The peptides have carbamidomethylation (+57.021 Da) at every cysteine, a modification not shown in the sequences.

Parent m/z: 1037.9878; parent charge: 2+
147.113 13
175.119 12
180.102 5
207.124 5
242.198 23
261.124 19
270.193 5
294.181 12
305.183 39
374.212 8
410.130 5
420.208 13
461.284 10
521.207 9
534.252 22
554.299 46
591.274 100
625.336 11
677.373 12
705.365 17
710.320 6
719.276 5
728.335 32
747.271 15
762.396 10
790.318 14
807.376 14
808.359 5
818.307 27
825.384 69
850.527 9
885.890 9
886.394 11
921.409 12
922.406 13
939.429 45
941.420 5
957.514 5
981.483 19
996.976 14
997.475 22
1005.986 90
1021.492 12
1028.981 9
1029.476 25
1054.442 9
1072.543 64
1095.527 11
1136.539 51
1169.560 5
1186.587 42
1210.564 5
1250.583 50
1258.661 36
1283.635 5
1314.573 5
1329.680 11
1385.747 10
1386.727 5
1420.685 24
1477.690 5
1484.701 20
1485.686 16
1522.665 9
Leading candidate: RIM(ox)LFTNEDNPHGNDSAK
Match confidence: confident
Modified residues: oxidation on M3
Elemental formula: C86H135N27O31S
Theoretical neutral mass: 2073.9538 Da
Intensity explained: 66%
Bonds covered: 10 of 17
Protein match: X-ray repair cross-complementing protein 6 (XRCC6, P12956)
Protein positions: 165-182
Taxon: Homo sapiens
Peaks accounted for:
m/z 147.113: y1
m/z 305.183: y3
m/z 420.208: y4
m/z 534.252: y5
m/z 591.274: y6
m/z 728.335: y7
m/z 825.384: y8
m/z 939.429: y9
m/z 270.193: b2
m/z 677.373: b5
m/z 1136.539: b9
m/z 1250.583: b10
m/z 1484.701: b12
m/z 885.890: b15++
m/z 710.320: y7-H2O
m/z 807.376: y8-H2O
m/z 808.359: y8-NH3
m/z 921.409: y9-H2O
m/z 922.406: y9-NH3
m/z 957.514: b8-CH4SO
m/z 1072.543: b9-CH4SO
m/z 1186.587: b10-CH4SO
m/z 1283.635: b11-CH4SO
m/z 242.198: a2
m/z 1005.986: precursor-CH4SO++
m/z 1028.981: precursor-H2O++
m/z 1029.476: precursor-NH3++
m/z 261.124: internal IM(ox)
m/z 374.212: internal IM(ox)L
m/z 521.207: internal PHGND
m/z 886.394: b15++ 13C

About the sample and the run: The sample under study is from Homo sapiens. The sample: material: cell line; strain: OVCAR5. The sample was digested using trypsin. Precursor fragmentation: HCD.